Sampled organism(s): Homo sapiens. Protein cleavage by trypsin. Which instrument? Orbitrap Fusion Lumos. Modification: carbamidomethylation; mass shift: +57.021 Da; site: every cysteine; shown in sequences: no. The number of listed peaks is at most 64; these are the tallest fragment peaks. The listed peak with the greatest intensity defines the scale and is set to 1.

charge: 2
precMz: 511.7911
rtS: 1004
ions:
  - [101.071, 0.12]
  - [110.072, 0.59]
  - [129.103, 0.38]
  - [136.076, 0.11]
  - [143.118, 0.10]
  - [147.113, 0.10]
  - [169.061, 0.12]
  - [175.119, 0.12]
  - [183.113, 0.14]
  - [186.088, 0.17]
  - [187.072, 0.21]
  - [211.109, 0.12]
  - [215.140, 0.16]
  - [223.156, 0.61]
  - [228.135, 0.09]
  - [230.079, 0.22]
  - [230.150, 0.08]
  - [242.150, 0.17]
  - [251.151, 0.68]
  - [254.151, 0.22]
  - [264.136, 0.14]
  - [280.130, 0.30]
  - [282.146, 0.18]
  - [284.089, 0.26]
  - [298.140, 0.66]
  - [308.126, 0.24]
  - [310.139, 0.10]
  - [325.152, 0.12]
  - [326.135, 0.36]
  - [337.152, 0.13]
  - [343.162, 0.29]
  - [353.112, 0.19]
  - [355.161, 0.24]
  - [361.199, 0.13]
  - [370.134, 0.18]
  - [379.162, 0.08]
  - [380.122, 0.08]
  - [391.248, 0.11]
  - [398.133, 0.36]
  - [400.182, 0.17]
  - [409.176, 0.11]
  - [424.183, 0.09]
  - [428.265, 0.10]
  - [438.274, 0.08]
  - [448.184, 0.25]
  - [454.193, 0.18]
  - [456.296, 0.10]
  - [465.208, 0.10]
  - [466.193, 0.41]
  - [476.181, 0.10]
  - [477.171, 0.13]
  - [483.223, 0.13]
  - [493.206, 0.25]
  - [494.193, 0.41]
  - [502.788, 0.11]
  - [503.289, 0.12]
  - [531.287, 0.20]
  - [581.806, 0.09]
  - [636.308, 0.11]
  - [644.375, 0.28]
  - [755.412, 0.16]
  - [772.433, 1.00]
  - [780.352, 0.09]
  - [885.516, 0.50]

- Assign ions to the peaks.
  y5 (531.287) | y6 +L (644.375) | y7 +Q (772.433) | y8 +L (885.516) | b2 +HL (251.151) | y7-NH3 (755.412) | b3-H2O (361.199) | a2 (223.156) | precursor-H2O 2+ (502.788) | Imm-Q (101.071) | Imm-H (110.072) | precursor-H2O 2+ isotope (503.289)

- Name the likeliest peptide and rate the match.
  {"HLQLAIRGD": "very strong, 99%"}

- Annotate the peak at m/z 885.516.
  The signal at m/z 885.516 corresponds to y8, namely the last 8 residues (LQLAIRGD), charge 1+.